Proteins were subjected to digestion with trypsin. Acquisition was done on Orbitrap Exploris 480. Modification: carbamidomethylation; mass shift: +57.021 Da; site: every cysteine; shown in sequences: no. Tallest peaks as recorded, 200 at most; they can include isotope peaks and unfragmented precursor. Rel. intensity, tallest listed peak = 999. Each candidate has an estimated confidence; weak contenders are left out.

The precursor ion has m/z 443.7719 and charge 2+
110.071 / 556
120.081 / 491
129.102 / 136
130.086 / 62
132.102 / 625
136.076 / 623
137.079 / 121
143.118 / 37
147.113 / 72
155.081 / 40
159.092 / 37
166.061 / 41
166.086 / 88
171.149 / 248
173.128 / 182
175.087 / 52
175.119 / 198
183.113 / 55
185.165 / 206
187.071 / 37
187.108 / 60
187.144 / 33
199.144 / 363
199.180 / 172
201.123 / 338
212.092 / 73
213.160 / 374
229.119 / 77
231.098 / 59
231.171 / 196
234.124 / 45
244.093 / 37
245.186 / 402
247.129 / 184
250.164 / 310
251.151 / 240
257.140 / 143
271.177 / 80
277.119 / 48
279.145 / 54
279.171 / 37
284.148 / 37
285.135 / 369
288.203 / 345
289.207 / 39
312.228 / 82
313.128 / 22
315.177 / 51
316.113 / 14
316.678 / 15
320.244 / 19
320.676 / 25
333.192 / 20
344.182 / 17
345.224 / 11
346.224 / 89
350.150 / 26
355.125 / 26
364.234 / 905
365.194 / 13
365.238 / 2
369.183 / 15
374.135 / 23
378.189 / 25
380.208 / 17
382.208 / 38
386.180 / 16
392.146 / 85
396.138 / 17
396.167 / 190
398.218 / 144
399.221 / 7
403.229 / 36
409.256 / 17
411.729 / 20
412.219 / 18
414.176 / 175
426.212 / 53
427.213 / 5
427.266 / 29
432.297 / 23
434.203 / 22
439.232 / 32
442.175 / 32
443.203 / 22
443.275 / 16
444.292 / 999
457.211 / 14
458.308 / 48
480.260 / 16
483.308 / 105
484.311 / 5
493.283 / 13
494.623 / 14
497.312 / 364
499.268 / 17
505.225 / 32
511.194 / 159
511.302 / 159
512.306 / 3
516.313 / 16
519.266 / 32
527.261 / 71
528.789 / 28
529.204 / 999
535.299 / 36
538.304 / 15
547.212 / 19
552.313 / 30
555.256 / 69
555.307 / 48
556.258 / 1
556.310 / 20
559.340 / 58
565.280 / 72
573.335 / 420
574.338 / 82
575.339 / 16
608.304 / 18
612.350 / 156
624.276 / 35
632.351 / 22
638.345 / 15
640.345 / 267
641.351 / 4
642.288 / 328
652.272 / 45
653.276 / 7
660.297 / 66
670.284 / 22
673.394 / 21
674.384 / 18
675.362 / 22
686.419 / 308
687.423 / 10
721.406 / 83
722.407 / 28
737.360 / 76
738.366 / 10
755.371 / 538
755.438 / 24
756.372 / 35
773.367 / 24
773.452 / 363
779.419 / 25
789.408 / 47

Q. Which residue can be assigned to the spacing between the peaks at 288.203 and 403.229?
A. Gap of 115.026 observed, consistent with residue mass 115.027 for aspartate (D).

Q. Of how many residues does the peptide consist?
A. Residues: 8.

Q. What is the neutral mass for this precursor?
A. Evaluating 2 × (m/z − 1.00728) gives 885.529 Da.

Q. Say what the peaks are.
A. 175.119 is y1 +R | 288.203 is y2 +L | 403.229 is y3 +D | 516.313 is y4 +L | 573.335 is y5 +G | 686.419 is y6 +L | 773.452 is y7 +S | 201.123 is b2 +IS | 271.177 is y2-NH3 | 755.438 is y7-H2O | 183.113 is b2-H2O | 173.128 is a2 | 289.207 is y2 M+1 | 574.338 is y5 M+1 | 575.339 is y5 M+2 | 687.423 is y6 M+1

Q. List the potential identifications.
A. ISLGLDLR - 99%

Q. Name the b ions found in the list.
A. b2.

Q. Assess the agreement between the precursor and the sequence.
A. Taking 443.7715 as the calculated m/z, the error equals +1.0 ppm.

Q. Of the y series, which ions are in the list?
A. y1, y2, y3, y4, y5, y6 and y7.

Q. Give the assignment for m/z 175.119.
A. The peak at m/z 175.119 belongs to y1, i.e. the last residue (R), charge 1+.